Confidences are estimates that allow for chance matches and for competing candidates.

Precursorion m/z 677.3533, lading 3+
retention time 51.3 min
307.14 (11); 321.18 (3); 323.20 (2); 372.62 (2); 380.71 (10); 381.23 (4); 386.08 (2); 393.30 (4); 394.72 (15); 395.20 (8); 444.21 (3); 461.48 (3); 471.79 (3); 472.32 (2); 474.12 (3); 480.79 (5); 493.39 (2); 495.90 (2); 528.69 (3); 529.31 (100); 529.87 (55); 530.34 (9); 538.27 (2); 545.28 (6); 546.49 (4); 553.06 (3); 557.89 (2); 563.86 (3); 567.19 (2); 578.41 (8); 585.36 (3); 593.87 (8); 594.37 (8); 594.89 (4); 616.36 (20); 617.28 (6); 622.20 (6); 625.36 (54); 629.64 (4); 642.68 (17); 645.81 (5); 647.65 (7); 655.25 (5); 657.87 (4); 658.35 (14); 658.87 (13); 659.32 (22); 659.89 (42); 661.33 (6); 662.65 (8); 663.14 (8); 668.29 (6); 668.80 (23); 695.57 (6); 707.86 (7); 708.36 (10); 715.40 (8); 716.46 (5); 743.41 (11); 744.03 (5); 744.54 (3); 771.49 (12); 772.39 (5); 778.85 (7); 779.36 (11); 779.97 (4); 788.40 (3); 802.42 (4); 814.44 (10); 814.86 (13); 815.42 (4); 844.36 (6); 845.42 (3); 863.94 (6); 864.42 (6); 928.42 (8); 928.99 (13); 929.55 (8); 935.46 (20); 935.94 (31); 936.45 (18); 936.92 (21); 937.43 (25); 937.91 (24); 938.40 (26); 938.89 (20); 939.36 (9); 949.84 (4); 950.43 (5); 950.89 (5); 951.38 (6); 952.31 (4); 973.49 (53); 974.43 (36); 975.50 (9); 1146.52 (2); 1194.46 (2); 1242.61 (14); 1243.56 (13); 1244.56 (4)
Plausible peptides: {"[+304.2071]-RPTEPGDEEVAAAVER": 0.99}
Modified residues: a TMTpro tag on the N-terminus | Formula: C79[13C]7H141N23[15N]2O31 | Precursor mass error: -1.0 ppm | Intensity explained: 34% | Protein match: Uncharacterized protein (KY5_6286, A0A291QIJ6) | Residues the ladder does not order: R1-T3, P5-D7, E15-R16
Peak assignments: 529.31 b7++, 973.49 y9, 974.43 y9 13C, 659.32 b3, 616.36 y6, 394.72 b4++, 1242.61 y12, 658.35 b9++, 814.86 b13++, 1243.56 y12 13C, 771.49 b4-NH3, 779.36 b12++, 743.41 b11++, 593.87 b8++, 715.40 y7, 707.86 b10++, 545.28 y5, 617.28 y6 13C, 863.94 b14++, 772.39 b4-NH3 13C, 788.40 b4

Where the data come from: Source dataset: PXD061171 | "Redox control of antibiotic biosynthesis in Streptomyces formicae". Sample origin: Streptomyces formicae. The sample: material: whole-cell biomass; medium: SFM agar; time: 5 days growth. enzyme=trypsin. For these measurements the instrument was Orbitrap Eclipse and fragmentation was done by CID. Fragment m/z values are accurate only to about 0.5.